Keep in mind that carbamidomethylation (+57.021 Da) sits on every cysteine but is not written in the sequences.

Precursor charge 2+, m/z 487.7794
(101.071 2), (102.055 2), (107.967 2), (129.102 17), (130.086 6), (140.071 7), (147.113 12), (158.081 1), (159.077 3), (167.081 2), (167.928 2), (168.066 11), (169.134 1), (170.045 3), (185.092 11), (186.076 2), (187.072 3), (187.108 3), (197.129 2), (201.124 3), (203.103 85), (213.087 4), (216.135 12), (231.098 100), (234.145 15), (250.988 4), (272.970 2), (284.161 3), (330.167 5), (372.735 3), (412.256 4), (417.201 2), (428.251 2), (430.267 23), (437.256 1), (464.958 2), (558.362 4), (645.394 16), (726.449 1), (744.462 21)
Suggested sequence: TEVSKPVSK, probability 99%
Modifications: none | Formula: C42H75N11O15 | Explained intensity: 85% | From protein: Replication timing regulatory factor 1 S homeolog (rif1.S, I6N3H5) | Protein positions: 1261-1269 | Protein's organism: Xenopus laevis | Order not fixed by the main ion series: P6-V7
Assigned peaks:
- 147.11: y1
- 234.15: y2
- 430.27: y4
- 558.36: y5
- 645.39: y6
- 744.46: y7
- 372.74: y7++
- 437.26: y8++
- 231.10: b2
- 330.17: b3
- 417.20: b4
- 129.10: y1-H2O
- 130.09: y1-NH3
- 216.14: y2-H2O
- 412.26: y4-H2O
- 726.45: y7-H2O
- 428.25: y8-H2O++
- 213.09: b2-H2O
- 203.10: a2
- 169.13: int. PV-CO
- 187.11: int. VS
- 197.13: int. PV
- 284.16: int. PVS
- 102.06: immonium E

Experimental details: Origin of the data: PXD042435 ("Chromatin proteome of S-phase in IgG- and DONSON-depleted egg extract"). Sample origin: Xenopus laevis. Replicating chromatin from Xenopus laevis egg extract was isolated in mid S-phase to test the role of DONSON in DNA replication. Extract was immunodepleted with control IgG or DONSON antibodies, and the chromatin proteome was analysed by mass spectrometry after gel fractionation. Proteolysis: trypsin. These spectra were measured on Orbitrap Fusion Lumos.